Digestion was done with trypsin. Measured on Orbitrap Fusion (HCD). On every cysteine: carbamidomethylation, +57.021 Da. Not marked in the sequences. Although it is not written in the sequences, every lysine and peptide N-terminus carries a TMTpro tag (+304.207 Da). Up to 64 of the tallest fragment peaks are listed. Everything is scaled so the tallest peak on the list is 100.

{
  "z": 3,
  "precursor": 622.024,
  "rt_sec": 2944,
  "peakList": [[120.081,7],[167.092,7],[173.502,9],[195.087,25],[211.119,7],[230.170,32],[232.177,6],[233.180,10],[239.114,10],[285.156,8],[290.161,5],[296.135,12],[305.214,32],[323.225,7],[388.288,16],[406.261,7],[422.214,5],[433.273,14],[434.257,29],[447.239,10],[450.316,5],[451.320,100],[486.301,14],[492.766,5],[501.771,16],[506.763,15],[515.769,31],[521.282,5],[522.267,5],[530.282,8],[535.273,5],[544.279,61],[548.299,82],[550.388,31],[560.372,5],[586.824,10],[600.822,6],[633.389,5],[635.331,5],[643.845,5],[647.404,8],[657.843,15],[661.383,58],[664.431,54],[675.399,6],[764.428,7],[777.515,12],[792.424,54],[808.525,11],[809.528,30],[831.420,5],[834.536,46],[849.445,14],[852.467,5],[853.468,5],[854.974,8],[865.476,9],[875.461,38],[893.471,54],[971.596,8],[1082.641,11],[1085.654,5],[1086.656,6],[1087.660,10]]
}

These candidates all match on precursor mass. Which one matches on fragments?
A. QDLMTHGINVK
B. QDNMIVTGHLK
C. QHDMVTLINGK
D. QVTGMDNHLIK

A.

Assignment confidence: almost certain, 99%
Assigned peaks:
- y1, 451.32
- b2, 548.30
- b7++, 544.28
- b3, 661.38
- b4, 792.42
- b5, 893.47
- y3, 664.43
- y5, 834.54
- b5-H2O, 875.46
- intact tag, 305.21
- b6++, 515.77
- y2, 550.39
- int HG, 195.09
- b9++, 657.84
- b6-H2O++, 506.76
- b1, 433.27
- y6++, 486.30
- y4, 777.52
- int THG, 296.14
- int TH, 239.11
- a5, 865.48
- y6, 971.60
- int GIN, 285.16
- y3-NH3, 647.40
- int TH-CO, 211.12
- a4, 764.43
- int HG-CO, 167.09
- b8++, 600.82
- a3, 633.39
- int HGIN, 422.21
- b7-H2O++, 535.27